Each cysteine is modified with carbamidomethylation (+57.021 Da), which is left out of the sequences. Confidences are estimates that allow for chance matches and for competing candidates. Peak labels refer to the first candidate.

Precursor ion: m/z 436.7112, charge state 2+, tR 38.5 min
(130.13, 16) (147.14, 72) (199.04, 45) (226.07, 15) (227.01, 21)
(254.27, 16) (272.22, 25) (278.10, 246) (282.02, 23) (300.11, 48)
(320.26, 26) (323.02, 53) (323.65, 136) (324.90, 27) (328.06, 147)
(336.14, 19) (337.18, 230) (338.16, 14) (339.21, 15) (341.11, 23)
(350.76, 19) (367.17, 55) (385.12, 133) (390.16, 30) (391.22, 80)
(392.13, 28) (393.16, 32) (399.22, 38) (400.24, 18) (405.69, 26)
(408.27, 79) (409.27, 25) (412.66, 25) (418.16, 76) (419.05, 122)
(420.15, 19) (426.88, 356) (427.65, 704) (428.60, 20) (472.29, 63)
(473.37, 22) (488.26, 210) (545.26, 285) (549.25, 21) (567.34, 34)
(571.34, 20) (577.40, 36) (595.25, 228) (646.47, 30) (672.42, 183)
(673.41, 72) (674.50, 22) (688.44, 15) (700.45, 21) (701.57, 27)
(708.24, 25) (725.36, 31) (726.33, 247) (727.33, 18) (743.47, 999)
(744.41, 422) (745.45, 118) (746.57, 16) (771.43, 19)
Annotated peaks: 147.14 y1 | 199.04 a2 | 227.01 b2 | 278.10 y2 | 300.11 a3 | 323.65 y6^2+ | 328.06 b3 | 367.17 b4-H2O | 385.12 b4 | 391.22 y3 | 392.13 y3 iso1 | 427.65 parent-H2O^2+ | 488.26 y4 | 545.26 y5 | 595.25 b6 | 646.47 y6 | 708.24 b7-H2O | 726.33 b7 | 727.33 b7 iso1
Interpretation: (-17.03)-QDTGPLMK
P(correct): 99%
Alternative assignments: none found
Theoretical neutral mass: 871.4110 Da; Bond coverage: 6 of 7; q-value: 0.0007; Source protein: DNA-directed RNA polymerase II subunit RPB1 (POLR2A, P24928); Species: Homo sapiens; Precursor neutral mass: 871.408 Da; Order not shown by the fragments: Q1-D2

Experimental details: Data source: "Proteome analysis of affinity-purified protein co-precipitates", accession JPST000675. The sample was sourced from Homo sapiens. Conditions of this sample: strain: HEK293T; material: nucleosome/chromatin fraction; extract: affinity purification. Protease: trypsin. The fragment scans are low resolution (about ±0.5 m/z).